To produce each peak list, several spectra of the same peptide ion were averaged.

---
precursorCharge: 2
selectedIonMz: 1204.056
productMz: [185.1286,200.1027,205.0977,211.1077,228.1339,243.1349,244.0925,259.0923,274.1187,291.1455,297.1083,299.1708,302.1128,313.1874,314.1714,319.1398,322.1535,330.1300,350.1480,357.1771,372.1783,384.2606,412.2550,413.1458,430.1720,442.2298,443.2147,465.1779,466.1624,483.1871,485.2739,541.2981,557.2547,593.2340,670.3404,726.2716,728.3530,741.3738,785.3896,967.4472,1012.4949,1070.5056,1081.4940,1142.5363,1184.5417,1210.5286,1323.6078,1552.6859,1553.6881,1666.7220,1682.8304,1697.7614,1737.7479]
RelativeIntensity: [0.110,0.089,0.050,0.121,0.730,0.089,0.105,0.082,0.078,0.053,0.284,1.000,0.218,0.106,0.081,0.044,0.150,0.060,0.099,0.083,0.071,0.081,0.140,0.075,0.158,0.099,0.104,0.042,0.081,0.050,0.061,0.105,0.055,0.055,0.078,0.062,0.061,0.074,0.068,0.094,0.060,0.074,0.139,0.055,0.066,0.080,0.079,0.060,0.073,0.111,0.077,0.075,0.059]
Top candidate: VQALEEANNDLENKIQDWYD (prob. 0.99)
Mods: none
Formula: C104H155N27O39
Share of listed intensity explained: 86%
Bond coverage: 14 of 19
From protein: Keratin, type I cytoskeletal 9 (KRT9, P35527)
Protein's organism: Homo sapiens
Stretches of unproven order: V1-Q2, N9-D10, K14-I15, Q16-D17, Y19-D20
Peak labels:
185.1286 int. AL
200.1027 int. QA
211.1077 b2-NH3
228.1339 b2
243.1349 int. LE
244.0925 int. EN
259.0923 int. EE
274.1187 int. DW-CO
297.1083 y2
299.1708 b3
302.1128 int. DW
313.1874 int. QAL
314.1714 int. ALE
322.1535 int. WY-CO
330.1300 int. EEA
350.1480 int. WY
357.1771 int. LEN
372.1783 int. LEE
384.2606 a4
412.2550 b4
430.1720 int. QDW
442.2298 int. QALE
443.2147 int. ALEE
465.1779 y3-H2O
483.1871 y3
485.2739 int. LENK
541.2981 b5
593.2340 int. QDWY
670.3404 b6
726.2716 y5
741.3738 b7
967.4472 y7
1081.4940 y8
1210.5286 y9
1323.6078 y10
1552.6859 y12
1553.6881 y12+i
1666.7220 y13
1737.7479 y14

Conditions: Sample: Homo sapiens. The fragmentation method was HCD.